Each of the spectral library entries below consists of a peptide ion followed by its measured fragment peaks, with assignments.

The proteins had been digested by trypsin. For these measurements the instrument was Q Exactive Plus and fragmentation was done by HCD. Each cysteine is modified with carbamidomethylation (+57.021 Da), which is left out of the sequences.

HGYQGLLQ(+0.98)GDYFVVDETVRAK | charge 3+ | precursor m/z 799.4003
171.112 (11.5) (int. GL)
173.127 (12.8)
175.118 (8.6)
183.149 (8.5)
185.128 (9.2)
185.164 (9.2)
187.143 (11.3)
195.087 (9.4) (b2)
197.128 (8.8)
199.180 (9.3)
201.122 (23.3) (y2-NH3)
207.111 (8.9)
213.159 (9.4)
214.118 (8.6)
215.138 (13.0) (int. LQ(+0.98)-CO)
216.097 (28.8)
228.133 (9.3)
229.116 (17.1)
243.132 (13.6) (int. LQ(+0.98))
342.203 (12.4)
412.217 (14.4)
430.229 (8.9)
574.366 (12.6) (y5)
656.310 (26.2) (b6)
703.409 (27.5) (y6)
769.396 (29.0) (b7)
777.408 (8.3)
789.406 (9.4)
790.405 (15.9)
795.904 (13.1)
796.406 (18.4)
818.433 (58.7) (y7)
850.376 (19.2)
863.945 (11.2)
871.437 (9.9)
881.447 (8.5)
889.479 (9.5)
897.460 (8.2)
898.437 (18.9) (b8)
899.471 (10.2)
901.456 (11.2)
917.501 (81.2) (y8)
918.989 (8.1)
927.999 (100.0)
929.460 (8.5)
934.451 (9.9)
968.470 (8.9)
972.472 (10.5)
984.541 (26.7)
987.487 (9.6)
1016.568 (46.7) (y9)
1018.542 (8.5)
1026.555 (10.5)
1035.065 (28.9)
1036.531 (9.1)
1052.525 (11.6)
1064.510 (14.0)
1070.481 (60.8) (b10)
1156.574 (14.7)
1163.635 (26.6) (y10)
1233.549 (49.8) (b11)
1326.700 (8.4) (y11)
1380.616 (27.4) (b12)
1590.806 (10.6)
Assignment confidence: secure, 98%

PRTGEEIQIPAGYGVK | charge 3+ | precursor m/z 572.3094
120.081 (29.3)
129.065 (5.0) (int. AG)
129.102 (34.5) (y1-H2O)
130.086 (15.2) (y1-NH3)
136.075 (30.4) (immonium Y)
141.102 (6.7) (int. PA-CO)
143.118 (6.0)
147.112 (24.4) (y1)
157.133 (6.6)
159.075 (5.6) (int. TG)
169.096 (6.3) (int. PA)
171.111 (4.7)
173.128 (7.3)
175.119 (7.0)
185.128 (6.5)
185.164 (7.4)
187.143 (5.8)
191.117 (8.0)
197.128 (9.0)
199.180 (9.4)
201.123 (11.1)
214.154 (5.2) (int. IQ-CO)
215.138 (9.3)
226.118 (7.7) (int. PAG)
227.174 (6.0)
233.164 (6.4)
242.149 (7.1) (int. IQ)
258.144 (4.6)
303.202 (7.6) (y3)
335.660 (13.2) (b6^2+)
346.191 (26.3) (y7^2+)
361.186 (6.1)
373.208 (12.7)
392.203 (8.5) (b7^2+)
400.715 (5.6)
418.206 (5.5)
446.199 (9.8) (int. PAGYG)
456.230 (8.8) (b8^2+)
517.276 (11.5)
523.285 (12.8) (y5)
541.269 (11.1) (b5)
545.270 (10.5) (int. PAGYGV)
594.321 (17.1) (y6)
642.317 (7.7) (a6)
658.575 (6.7)
658.826 (6.2)
670.312 (71.0) (b6)
673.372 (4.8)
680.347 (4.7)
691.374 (100.0) (y7)
709.372 (5.0)
755.398 (7.8) (a7)
764.380 (5.9)
783.396 (30.6) (b7)
800.431 (5.8) (y15-H2O^2+)
804.464 (13.6) (y8)
883.461 (13.5) (a8)
884.442 (9.9)
911.454 (51.7) (b8)
915.492 (5.3) (y9-NH3)
927.440 (7.2)
932.510 (6.0) (y9)
996.540 (12.2) (a9)
1024.543 (5.9) (b9)
Assignment confidence: secure, 99%

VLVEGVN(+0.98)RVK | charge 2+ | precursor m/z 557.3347
84.044 (10.2) (immonium E-H2O)
84.081 (37.9) (immonium K-NH3)
86.097 (100.0) (immonium L/I)
97.661 (4.2)
101.071 (5.3)
102.055 (17.6) (immonium E)
110.071 (16.1)
112.087 (4.4) (immonium R-NH3)
115.086 (8.5)
120.080 (12.9)
129.102 (56.2) (y1-H2O)
130.086 (20.2) (y1-NH3)
136.075 (26.9)
143.081 (5.8)
143.117 (55.6)
147.112 (30.7) (y1)
155.081 (7.5)
157.133 (9.7)
159.076 (5.1) (int. EG-CO)
171.112 (38.3)
173.091 (12.4)
173.128 (6.2)
175.118 (9.1)
185.128 (7.1)
185.164 (76.0) (a2)
187.071 (5.5) (int. EG)
197.128 (8.5)
201.086 (12.4)
201.123 (13.6) (int. VE-CO)
213.159 (78.2) (b2)
229.117 (11.7) (int. VE)
237.122 (6.8)
242.149 (11.1)
244.164 (14.7)
246.181 (4.5) (y2)
258.108 (5.1)
258.143 (5.4)
286.139 (5.6) (int. VEG)
294.147 (13.1)
312.227 (6.7) (b3)
350.133 (5.1)
392.716 (6.2) (y7-H2O^2+)
393.218 (7.4)
401.723 (4.9) (y7^2+)
402.279 (11.7) (y3)
451.257 (14.1) (y8^2+)
499.297 (7.9) (y4-H2O)
507.800 (6.1) (y9^2+)
517.308 (19.8) (y4)
616.374 (4.7) (y5)
655.391 (6.5)
673.397 (37.6) (y6)
674.392 (9.6)
678.344 (11.4)
742.339 (12.6)
784.423 (11.1) (y7-H2O)
802.439 (42.8) (y7)
807.384 (6.9)
857.408 (4.6)
871.374 (4.3)
878.422 (9.5)
883.495 (5.6) (y8-H2O)
901.507 (38.1) (y8)
942.423 (5.1)
Assignment confidence: secure, 98%

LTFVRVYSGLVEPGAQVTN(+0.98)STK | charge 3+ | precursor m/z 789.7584
171.112 (7.2) (int. GL)
173.127 (5.6) (int. VT-CO)
185.164 (7.3) (int. LV-CO)
187.071 (6.7)
187.143 (7.6) (a2)
197.127 (6.0) (b2-H2O)
199.179 (9.1)
201.122 (12.0) (int. VT)
204.133 (5.1)
213.158 (5.1) (int. LV)
215.137 (10.3) (b2)
226.117 (10.1) (int. PGA)
227.174 (16.0)
228.133 (4.6) (int. QV)
229.116 (11.9) (int. VE)
244.127 (7.0)
248.159 (6.0) (y2)
258.144 (4.7) (int. SGL)
309.153 (6.3)
335.191 (17.2) (y3)
340.258 (12.0)
354.175 (19.9) (int. PGAQ)
450.217 (20.2) (y4)
453.244 (9.1) (int. PGAQV)
465.203 (5.8)
502.253 (65.2) (y10^2+)
533.252 (4.8) (y5-H2O)
536.282 (4.9)
551.263 (28.6) (y5)
554.293 (5.9) (int. PGAQVT)
554.827 (10.9)
558.285 (13.3)
617.377 (4.9) (b5)
650.332 (22.7) (y6)
669.313 (19.8)
756.382 (26.2)
761.363 (10.4) (y7-NH3)
778.390 (13.0) (y7)
784.409 (5.5)
849.428 (12.5) (y8)
857.429 (26.6)
879.512 (6.2) (b7)
904.485 (4.8)
906.445 (26.9) (y9)
922.503 (4.8)
966.536 (6.5) (b8)
967.509 (4.7)
970.516 (17.7)
985.486 (10.7) (y10-H2O)
1003.499 (100.0) (y10)
1023.557 (49.2) (b9)
1041.552 (13.5)
1108.651 (21.8) (a10)
1114.536 (9.8) (y11-H2O)
1115.517 (5.9) (y11-NH3)
1132.542 (10.7) (y11)
1136.640 (70.8) (b10)
1142.599 (24.6)
1150.610 (6.0)
1207.717 (18.3) (a11)
1235.717 (23.0) (b11)
1241.668 (7.5)
1336.755 (23.1) (a12)
1364.751 (53.9) (b12)
Assignment confidence: secure, 99%

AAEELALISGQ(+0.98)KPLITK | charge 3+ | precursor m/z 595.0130
129.102 (89.6) (y1-H2O)
130.086 (35.9) (y1-NH3)
136.075 (59.6)
143.081 (75.8) (b2)
143.117 (18.9)
147.112 (55.9) (y1)
155.081 (12.3)
157.133 (29.1)
159.090 (16.2)
171.112 (12.1)
173.092 (20.9)
173.128 (17.3)
175.118 (17.2)
185.128 (40.5)
185.163 (13.7)
186.122 (13.9)
187.143 (11.9)
197.127 (14.9)
199.180 (23.3)
201.086 (26.5)
201.122 (22.7)
204.133 (10.1)
205.096 (24.0)
207.112 (10.3)
211.143 (15.8)
215.138 (24.7)
217.134 (10.3)
228.132 (10.4)
231.095 (11.3)
241.080 (13.5)
242.149 (9.9)
243.132 (19.5)
248.159 (35.9) (y2)
259.091 (27.6)
272.122 (19.7) (b3)
298.210 (20.6) (int. LAL)
304.164 (14.3)
314.169 (27.5) (int. ELA)
319.159 (15.2)
330.129 (10.4) (int. AEE)
354.164 (28.7) (int. EEL-H2O)
372.174 (16.0) (int. EEL)
425.202 (22.9)
443.213 (12.3) (int. AEEL)
486.789 (25.3) (y9^2+)
543.332 (26.4) (y10^2+)
556.295 (10.4)
571.380 (50.8) (y5)
599.874 (25.9) (y11^2+)
612.335 (13.6)
630.343 (44.4)
635.391 (33.0) (y12^2+)
691.934 (12.5) (y13^2+)
699.481 (12.7) (y6)
725.417 (27.1)
743.430 (13.3)
770.862 (11.0)
814.465 (15.6)
826.466 (12.8)
838.501 (11.2)
885.526 (48.9) (y8)
972.567 (100.0) (y9)
1085.652 (45.1) (y10)
1198.731 (14.4) (y11)
Assignment confidence: probable, 95%